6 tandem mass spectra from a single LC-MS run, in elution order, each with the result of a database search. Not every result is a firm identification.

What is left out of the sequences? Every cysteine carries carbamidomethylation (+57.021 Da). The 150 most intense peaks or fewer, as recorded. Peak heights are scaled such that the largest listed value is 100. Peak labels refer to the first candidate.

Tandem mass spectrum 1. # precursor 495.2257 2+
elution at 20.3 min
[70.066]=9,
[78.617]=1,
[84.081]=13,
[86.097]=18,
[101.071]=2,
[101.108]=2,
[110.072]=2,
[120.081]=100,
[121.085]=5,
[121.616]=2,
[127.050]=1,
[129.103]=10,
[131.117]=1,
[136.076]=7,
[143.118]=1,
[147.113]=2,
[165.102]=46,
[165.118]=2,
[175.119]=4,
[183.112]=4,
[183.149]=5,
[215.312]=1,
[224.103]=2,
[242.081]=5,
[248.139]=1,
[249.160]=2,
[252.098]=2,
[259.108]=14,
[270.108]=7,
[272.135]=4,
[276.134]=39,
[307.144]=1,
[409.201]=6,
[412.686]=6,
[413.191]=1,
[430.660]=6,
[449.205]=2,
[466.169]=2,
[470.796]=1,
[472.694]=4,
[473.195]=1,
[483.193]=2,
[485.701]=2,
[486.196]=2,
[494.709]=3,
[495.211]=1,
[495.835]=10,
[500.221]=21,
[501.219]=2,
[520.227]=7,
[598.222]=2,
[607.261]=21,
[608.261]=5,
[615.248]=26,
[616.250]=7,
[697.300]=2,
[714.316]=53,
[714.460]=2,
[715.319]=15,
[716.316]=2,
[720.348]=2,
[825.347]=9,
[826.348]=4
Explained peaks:
175.119  y1
272.135  y2
500.221  y4
615.248  y5
714.316  y6
276.134  b2
483.193  y4-NH3
598.222  y5-NH3
825.347  y7-NH3
412.686  y7-H2O++
259.108  b2-NH3
248.139  a2
101.071  Imm-Q
120.081  Imm-F
121.085  Imm-F 13C
413.191  y7-H2O++ 13C
501.219  y4 13C
616.250  y5 13C
715.319  y6 13C
716.316  y6 13C2
826.348  y7-NH3 13C
Peptide candidates:
1. FQVDNNN[-17.0265]R, toss-up
2. FQVDNN[-17.0265]NR, long shot
3. FQVDN[-17.0265]NNR, long shot

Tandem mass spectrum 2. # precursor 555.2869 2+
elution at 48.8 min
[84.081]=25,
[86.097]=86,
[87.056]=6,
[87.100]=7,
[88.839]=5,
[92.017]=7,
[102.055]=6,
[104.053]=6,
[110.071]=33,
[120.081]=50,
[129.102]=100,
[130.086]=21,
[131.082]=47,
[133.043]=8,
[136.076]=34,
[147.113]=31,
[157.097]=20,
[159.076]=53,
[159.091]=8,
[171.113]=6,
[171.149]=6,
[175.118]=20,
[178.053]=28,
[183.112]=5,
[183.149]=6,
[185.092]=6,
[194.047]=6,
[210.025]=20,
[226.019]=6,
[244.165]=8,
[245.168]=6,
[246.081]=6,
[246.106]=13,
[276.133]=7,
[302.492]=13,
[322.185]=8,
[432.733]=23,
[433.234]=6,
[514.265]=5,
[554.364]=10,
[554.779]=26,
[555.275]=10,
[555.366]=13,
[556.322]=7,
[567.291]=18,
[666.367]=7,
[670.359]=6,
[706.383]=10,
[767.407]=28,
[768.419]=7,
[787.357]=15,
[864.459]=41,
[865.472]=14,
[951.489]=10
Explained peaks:
147.113  y1
567.291  y4
666.367  y5
767.407  y6
864.459  y7
432.733  y7++
951.489  y8
159.076  b2
246.106  b3
129.102  y1-H2O
130.086  y1-NH3
131.082  a2
157.097  int SP-CO
185.092  int SP
84.081  Imm-K-NH3
86.097  Imm-L/I
120.081  Imm-F
133.043  Imm-C(cam)
87.100  Imm-L/I 13C
433.234  y7++ 13C
Peptide candidates:
1. SASPTVCFLK, near certain
Formula: C49H80N12O15S | Order taken from the database: S1-A2, C7-L9

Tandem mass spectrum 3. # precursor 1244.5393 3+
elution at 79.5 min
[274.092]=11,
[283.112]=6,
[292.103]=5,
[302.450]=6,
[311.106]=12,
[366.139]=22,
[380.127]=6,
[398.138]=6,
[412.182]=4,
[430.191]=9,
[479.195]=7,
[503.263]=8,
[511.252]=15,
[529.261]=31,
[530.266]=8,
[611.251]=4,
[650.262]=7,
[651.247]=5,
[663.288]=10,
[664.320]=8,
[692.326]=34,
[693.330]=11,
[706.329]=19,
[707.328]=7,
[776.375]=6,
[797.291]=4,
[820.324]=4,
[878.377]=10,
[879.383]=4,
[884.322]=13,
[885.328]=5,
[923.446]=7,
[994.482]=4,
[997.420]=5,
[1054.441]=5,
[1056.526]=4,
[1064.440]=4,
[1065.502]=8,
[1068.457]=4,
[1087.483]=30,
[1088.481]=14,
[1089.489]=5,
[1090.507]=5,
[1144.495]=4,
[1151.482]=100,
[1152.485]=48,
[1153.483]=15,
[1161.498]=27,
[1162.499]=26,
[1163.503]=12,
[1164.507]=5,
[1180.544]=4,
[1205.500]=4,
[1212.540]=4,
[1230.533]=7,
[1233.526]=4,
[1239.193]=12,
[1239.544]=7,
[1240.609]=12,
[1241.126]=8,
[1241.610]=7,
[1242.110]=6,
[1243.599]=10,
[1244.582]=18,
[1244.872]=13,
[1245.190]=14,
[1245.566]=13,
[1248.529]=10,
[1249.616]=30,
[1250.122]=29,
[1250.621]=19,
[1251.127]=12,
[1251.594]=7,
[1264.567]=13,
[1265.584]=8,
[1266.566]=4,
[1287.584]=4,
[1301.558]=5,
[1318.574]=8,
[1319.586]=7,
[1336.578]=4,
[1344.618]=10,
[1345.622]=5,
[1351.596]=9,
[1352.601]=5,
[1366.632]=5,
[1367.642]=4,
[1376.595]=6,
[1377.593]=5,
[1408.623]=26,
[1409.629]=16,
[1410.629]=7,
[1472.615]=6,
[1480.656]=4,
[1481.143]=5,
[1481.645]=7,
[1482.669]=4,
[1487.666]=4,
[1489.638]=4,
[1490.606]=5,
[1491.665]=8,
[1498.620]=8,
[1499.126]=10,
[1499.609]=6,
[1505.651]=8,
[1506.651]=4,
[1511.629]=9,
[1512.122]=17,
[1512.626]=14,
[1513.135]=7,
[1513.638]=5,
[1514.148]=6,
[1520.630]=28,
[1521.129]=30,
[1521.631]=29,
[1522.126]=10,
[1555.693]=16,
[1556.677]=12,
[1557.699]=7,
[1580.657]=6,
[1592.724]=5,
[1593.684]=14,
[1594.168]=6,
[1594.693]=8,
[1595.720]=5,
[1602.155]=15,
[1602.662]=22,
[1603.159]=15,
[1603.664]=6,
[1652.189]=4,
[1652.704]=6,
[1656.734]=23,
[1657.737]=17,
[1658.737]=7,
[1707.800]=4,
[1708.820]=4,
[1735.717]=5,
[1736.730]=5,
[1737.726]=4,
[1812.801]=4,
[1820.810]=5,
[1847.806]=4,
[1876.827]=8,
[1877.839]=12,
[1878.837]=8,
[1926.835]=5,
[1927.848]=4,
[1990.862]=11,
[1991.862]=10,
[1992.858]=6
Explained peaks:
706.329  y6
878.377  y8
1064.440  y10
1161.498  y11
1248.529  y12
1376.595  y13
1505.651  y14
1735.717  y16
1520.630  y27++
1602.155  y28++
430.191  b4
529.261  b5
692.326  b6
997.420  b9
1812.801  b15
1230.533  y12-H2O
1511.629  y27-H2O++
1593.684  y28-NH3++
412.182  b4-H2O
511.252  b5-H2O
1233.526  b21-H2O++
530.266  b5 13C
693.330  b6 13C
707.328  y6 13C
879.383  y8 13C
1162.499  y11 13C
1163.503  y11 13C2
1164.507  y11 13C3
1377.593  y13 13C
1506.651  y14 13C
1512.122  y27-H2O++ 13C
1512.626  y27-H2O++ 13C2
1513.135  y27-H2O++ 13C3
1521.129  y27++ 13C
1521.631  y27++ 13C2
1522.126  y27++ 13C3
1602.662  y28++ 13C
1603.159  y28++ 13C2
1603.664  y28++ 13C3
1736.730  y16 13C
1737.726  y16 13C2
Peptide candidates:
1. ADDKVYPGEQYTYM[+15.9949]LLATEEQSPGEGDGNCVTR and a sodium ion in place of a proton (+21.982 Da), position not fixed by the fragments, toss-up

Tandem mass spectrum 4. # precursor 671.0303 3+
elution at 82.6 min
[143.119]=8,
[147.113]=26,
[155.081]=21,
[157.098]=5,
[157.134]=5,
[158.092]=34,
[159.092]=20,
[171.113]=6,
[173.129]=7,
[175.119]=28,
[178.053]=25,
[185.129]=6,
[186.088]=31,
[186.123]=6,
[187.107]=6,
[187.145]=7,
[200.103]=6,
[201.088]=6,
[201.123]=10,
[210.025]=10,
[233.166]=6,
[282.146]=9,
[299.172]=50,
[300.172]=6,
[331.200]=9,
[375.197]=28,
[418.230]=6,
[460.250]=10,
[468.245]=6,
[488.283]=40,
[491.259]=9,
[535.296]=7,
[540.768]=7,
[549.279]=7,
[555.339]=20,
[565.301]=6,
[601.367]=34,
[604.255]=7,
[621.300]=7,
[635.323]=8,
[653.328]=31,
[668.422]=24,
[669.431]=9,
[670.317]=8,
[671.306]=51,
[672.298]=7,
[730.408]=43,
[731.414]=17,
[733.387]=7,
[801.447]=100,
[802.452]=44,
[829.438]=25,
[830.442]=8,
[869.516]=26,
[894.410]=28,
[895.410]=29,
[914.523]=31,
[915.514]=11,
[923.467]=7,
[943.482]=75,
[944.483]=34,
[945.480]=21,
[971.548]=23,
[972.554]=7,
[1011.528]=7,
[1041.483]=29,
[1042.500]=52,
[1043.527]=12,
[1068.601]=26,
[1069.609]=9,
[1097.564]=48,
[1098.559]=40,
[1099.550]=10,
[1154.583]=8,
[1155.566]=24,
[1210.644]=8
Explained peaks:
175.119  y1
375.197  y3
488.283  y4
601.367  y5
730.408  y6
801.447  y7
914.523  y8
971.548  y9
1068.601  y10
555.339  b4
668.422  b5
943.482  b7
1097.564  b9
549.279  b9++
1210.644  b10
158.092  y1-NH3
540.768  b9-NH3++
143.119  int GL-CO
155.081  int PG
157.134  int LA-CO
171.113  int GL
185.129  int LA
201.088  int AE
300.172  int WL
468.245  int PGLAE
159.092  Imm-W
669.431  b5 13C
731.414  y6 13C
802.452  y7 13C
944.483  b7 13C
945.480  b7 13C2
972.554  y9 13C
1069.609  y10 13C
1098.559  b9 13C
Peptide candidates:
1. RWLVLCN[+0.9840]PGLAEIIAER, near certain
Formula: C90H147N25O25S | Order taken from the database: R1-V4, C6-N7, A15-E16

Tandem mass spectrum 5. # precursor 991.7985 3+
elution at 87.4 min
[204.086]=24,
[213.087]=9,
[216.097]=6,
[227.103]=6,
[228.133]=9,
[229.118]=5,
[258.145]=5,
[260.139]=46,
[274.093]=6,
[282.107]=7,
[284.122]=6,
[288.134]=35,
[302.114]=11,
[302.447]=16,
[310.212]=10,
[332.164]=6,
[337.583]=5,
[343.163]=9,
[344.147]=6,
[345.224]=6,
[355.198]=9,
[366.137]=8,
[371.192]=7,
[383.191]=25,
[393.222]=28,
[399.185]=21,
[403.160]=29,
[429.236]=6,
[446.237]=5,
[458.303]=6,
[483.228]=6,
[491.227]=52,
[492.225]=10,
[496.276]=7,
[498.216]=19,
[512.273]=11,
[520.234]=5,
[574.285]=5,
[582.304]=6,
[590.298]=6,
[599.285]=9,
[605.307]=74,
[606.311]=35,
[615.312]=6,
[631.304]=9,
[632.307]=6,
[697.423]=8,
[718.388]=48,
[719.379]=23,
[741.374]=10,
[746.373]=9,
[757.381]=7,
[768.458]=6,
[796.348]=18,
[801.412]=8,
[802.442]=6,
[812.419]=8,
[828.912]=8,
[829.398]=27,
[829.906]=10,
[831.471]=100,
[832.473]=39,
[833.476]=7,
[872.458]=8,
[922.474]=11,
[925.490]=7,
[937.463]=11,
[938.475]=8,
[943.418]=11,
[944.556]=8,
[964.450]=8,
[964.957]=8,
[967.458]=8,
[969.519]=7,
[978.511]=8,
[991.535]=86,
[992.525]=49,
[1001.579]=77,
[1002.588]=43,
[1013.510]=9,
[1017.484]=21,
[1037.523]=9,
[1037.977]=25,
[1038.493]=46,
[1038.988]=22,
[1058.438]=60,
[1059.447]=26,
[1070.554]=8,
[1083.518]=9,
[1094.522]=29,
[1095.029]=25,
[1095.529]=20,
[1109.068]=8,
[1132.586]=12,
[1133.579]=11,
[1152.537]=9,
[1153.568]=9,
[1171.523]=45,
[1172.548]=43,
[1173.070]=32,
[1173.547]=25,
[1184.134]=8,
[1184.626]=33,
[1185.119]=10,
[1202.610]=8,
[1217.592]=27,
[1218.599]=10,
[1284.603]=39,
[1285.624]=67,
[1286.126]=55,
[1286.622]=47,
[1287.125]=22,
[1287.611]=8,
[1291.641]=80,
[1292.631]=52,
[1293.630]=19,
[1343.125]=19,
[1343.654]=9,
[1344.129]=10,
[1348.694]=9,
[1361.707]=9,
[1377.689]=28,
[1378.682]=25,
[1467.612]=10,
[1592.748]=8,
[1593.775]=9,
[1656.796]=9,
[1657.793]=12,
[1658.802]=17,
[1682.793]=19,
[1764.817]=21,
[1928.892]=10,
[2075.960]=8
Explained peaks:
345.224  y3
458.303  y4
1037.523  y8
1152.537  y9
1377.689  y11
746.373  y12++
1764.817  y15
964.450  y16++
1037.977  y17++
1094.522  y18++
1172.548  y20++
1285.624  y22++
288.134  b2
403.160  b3
1343.125  b23++
719.379  y6-NH3
260.139  a2
964.957  y16++ 13C
1095.029  y18++ 13C
1095.529  y18++ 13C2
1286.126  y22++ 13C
1286.622  y22++ 13C2
1287.125  y22++ 13C3
1378.682  y11 13C
Peptide candidates:
1. TWDPEGVIFYGDTNPKDDWFMLGLR selected as M+1, very likely
Formula: C138H194N32O40S | Order taken from the database: T1-W2, P4-E5, G6-V7, G11-T13, P15-K16, D18-M21, L24-R25

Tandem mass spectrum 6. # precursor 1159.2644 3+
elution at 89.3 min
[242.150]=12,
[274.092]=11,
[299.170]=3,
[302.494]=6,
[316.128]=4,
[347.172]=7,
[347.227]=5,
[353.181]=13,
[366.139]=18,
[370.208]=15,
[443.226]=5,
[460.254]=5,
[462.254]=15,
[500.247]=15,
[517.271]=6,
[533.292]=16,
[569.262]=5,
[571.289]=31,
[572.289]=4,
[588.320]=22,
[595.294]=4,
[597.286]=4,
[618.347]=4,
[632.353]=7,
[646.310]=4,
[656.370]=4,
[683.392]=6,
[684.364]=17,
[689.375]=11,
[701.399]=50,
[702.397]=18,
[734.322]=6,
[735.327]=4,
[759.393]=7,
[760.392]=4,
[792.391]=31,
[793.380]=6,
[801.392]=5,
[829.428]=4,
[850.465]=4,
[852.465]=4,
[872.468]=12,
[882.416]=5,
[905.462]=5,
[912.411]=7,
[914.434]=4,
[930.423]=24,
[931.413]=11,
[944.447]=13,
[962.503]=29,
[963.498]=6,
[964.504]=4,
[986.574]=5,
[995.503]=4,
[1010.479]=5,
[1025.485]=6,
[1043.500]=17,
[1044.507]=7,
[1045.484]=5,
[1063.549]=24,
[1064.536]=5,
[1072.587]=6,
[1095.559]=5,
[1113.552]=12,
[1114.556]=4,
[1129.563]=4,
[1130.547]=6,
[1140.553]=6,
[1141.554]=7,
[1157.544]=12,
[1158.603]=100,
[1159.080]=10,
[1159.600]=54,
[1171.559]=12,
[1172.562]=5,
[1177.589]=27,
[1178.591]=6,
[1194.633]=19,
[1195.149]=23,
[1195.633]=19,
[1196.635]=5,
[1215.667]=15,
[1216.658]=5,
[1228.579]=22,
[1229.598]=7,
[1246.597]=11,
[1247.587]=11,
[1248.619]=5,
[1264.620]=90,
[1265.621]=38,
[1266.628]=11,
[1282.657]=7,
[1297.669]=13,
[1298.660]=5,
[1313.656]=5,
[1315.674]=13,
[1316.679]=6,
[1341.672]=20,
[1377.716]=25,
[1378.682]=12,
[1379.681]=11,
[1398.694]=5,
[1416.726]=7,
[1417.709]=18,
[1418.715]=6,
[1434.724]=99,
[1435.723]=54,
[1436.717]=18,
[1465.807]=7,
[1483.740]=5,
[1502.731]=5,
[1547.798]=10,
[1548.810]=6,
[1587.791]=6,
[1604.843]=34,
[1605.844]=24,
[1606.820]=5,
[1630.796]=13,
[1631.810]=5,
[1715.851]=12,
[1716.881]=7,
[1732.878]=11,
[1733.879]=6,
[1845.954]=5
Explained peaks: no ion series assigned
Peptide candidates: not identified

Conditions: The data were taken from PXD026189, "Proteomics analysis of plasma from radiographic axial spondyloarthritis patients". organism=Homo sapiens. Plasma proteomics of biologic-naive axial spondyloarthritis patients before and during treatment with the TNF inhibitor adalimumab, sampled at baseline, day 3-5, week 2 and week 14. Patients were classified as responders or non-responders by ASAS20 at week 14 to find markers of treatment effect and response. Conditions of this sample: material: depleted plasma; treatment: adalimumab; clinical group: axial spondyloarthritis, responder. Digestion protease: trypsin. Instrument used: Q Exactive HF.